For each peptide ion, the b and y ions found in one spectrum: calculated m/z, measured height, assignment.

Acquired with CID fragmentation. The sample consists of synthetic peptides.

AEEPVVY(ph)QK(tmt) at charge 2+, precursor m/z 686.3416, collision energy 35
330.130   2 = b3; 376.276   8 = y1; 423.720   4 = y4^2; 473.254   3 = y5^2; 504.334   12 = y2;
521.780   100 = y6^2; 526.251   11 = b5; 586.302   17 = y7^2; 625.319   17 = b6; 650.823   3 = y8^2;
747.364   30 = y3; 846.432   24 = y4; 868.349   7 = b7; 945.501   2 = y5; 996.407   5 = b8;
1042.554   7 = y6

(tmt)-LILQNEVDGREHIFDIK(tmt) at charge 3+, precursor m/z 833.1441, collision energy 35
343.254   12 = b1; 376.276   23 = y1; 432.773   1 = y5^2; 456.338   11 = b2; 489.360   54 = y2;
501.303   1 = y6^2; 565.824   2 = y7^2; 569.422   7 = b3; 604.387   10 = y3; 643.875   5 = y8^2;
672.385   100 = y9^2; 684.396   7 = b10^2; 697.481   7 = b4; 729.899   6 = y10^2; 748.917   8 = b11^2;
751.455   17 = y4; 779.433   14 = y11^2; 811.524   26 = b5; 817.447   12 = b12^2; 843.954   1 = y12^2;
864.539   7 = y5; 873.989   7 = b13^2; 900.976   4 = y13^2; 940.567   10 = b6; 947.523   7 = b14^2;
965.005   2 = y14^2; 1001.598   7 = y6; 1005.036   85 = b15^2; 1021.547   17 = y15^2; 1039.635   5 = b7;
1061.578   13 = b16^2; 1078.089   20 = y16^2; 1130.641   5 = y7; 1154.662   44 = b8; 1211.683   1 = b9;
1343.763   4 = y9

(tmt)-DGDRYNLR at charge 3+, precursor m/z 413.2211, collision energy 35
175.119   13 = y1; 283.158   2 = y4^2; 288.203   6 = y2; 337.177   18 = b4^2; 345.197   32 = b1;
361.209   100 = y5^2; 402.246   20 = y3; 418.722   1 = y6^2; 447.233   73 = y7^2; 475.730   22 = b6^2;
517.246   37 = b3; 532.272   32 = b7^2; 565.309   12 = y4

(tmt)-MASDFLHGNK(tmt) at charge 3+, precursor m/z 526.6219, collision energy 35
342.703   63 = y4^2; 361.211   1 = b1; 376.276   11 = y1; 399.245   4 = y5^2; 432.248   2 = b2;
472.779   36 = y6^2; 490.319   23 = y2; 516.263   31 = b7^2; 519.280   1 = b3; 530.293   3 = y7^2;
544.773   13 = b8^2; 547.340   100 = y3; 601.795   4 = b9^2; 609.327   3 = y9^2; 634.307   44 = b4;
684.399   19 = y4; 781.375   27 = b5; 894.459   64 = b6

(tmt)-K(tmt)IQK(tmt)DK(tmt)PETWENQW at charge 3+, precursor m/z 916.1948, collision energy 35
587.428   7 = b1; 593.418   5 = b4^2; 650.931   100 = b5^2; 700.512   5 = b2; 723.864   2 = y9^2;
762.321   2 = y5; 828.571   7 = b3; 829.560   28 = b6^2; 863.368   10 = y6; 878.087   7 = b7^2;
942.608   15 = b8^2; 960.007   2 = y11^2; 993.132   7 = b9^2; 1024.036   2 = y12^2; 1080.578   3 = y13^2;
1086.172   8 = b10^2; 1089.464   7 = y8; 1150.693   18 = b11^2; 1185.829   5 = b4; 1207.714   21 = b12^2;
1271.744   11 = b13^2; 1300.856   16 = b5; 1446.721   23 = y9

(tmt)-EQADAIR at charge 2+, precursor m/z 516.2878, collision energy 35
175.119   13 = y1; 288.203   1 = y2; 337.185   1 = y6^2; 359.213   76 = b1; 474.267   3 = y4;
487.271   5 = b2; 545.304   2 = y5; 558.308   4 = b3; 673.335   100 = b4; 744.373   25 = b5;
857.457   18 = b6

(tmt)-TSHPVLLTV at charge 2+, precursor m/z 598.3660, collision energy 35
219.134   2 = y2; 326.684   1 = b4^2; 376.219   33 = b5^2; 432.761   3 = b6^2; 433.261   100 = y8^2;
445.302   2 = y4; 489.303   87 = b7^2; 539.827   30 = b8^2; 555.309   22 = b3; 641.423   7 = y6;
751.430   16 = b5; 864.514   6 = b6; 865.514   2 = y8; 977.598   3 = b7

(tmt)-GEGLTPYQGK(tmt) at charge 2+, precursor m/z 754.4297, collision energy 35
287.192   4 = b1; 376.276   6 = y1; 416.234   18 = b2; 433.297   21 = y2; 473.256   12 = b3;
561.356   10 = y3; 586.340   33 = b4; 687.387   61 = b5; 724.419   6 = y4; 821.472   100 = y5;
922.520   27 = y6; 947.504   8 = b7; 1035.604   4 = y7; 1075.562   11 = b8; 1092.625   18 = y8;
1132.584   2 = b9; 1221.668   2 = y9

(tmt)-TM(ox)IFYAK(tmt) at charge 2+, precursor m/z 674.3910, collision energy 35
331.218   33 = b1; 376.276   56 = y1; 447.313   44 = y2; 478.253   22 = b2; 591.337   22 = b3;
610.376   67 = y3; 738.406   22 = b4; 757.445   100 = y4; 870.529   33 = y5; 901.469   22 = b5;
972.506   22 = b6; 1017.564   22 = y6

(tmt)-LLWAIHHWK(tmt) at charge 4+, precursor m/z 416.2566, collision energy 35
188.642   1 = y1^2; 279.496   2 = y4^3; 281.681   3 = y2^2; 317.190   11 = y5^3; 340.870   25 = y6^3;
343.254   9 = b1; 350.211   13 = y3^2; 376.276   7 = y1; 402.896   23 = y7^3; 429.583   2 = b8^3;
456.338   43 = b2; 475.282   51 = y5^2; 510.801   100 = y6^2; 550.832   7 = b7^2; 562.355   8 = y2;
603.840   8 = y7^2; 642.418   10 = b3; 643.872   4 = b8^2; 699.414   2 = y3; 713.455   9 = b4

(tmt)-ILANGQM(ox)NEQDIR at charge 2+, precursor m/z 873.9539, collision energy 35
288.203   100 = y2; 343.254   27 = b1; 403.230   5 = y3; 456.338   45 = b2; 527.375   30 = b3;
531.289   20 = y4; 641.418   34 = b4; 660.331   7 = y5; 698.440   9 = b5; 774.374   14 = y6;
826.498   21 = b6; 921.409   5 = y7; 973.534   7 = b7; 1087.577   5 = b8; 1106.490   16 = y9;
1216.619   12 = b9; 1220.532   21 = y10; 1291.570   18 = y11; 1344.678   14 = b10; 1404.654   34 = y12;
1459.705   98 = b11; 1572.789   11 = b12

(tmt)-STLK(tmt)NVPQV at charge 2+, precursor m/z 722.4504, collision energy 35
317.202   2 = b1; 343.198   23 = y3; 418.250   2 = b2; 442.266   2 = y4; 444.800   5 = b4^2;
501.821   41 = b5^2; 531.334   2 = b3; 551.355   100 = b6^2; 556.309   1 = y5; 599.882   7 = b7^2;
663.911   53 = b8^2; 888.592   5 = b4; 913.567   5 = y6; 1002.635   15 = b5; 1026.651   2 = y7;
1101.703   64 = b6; 1127.699   4 = y8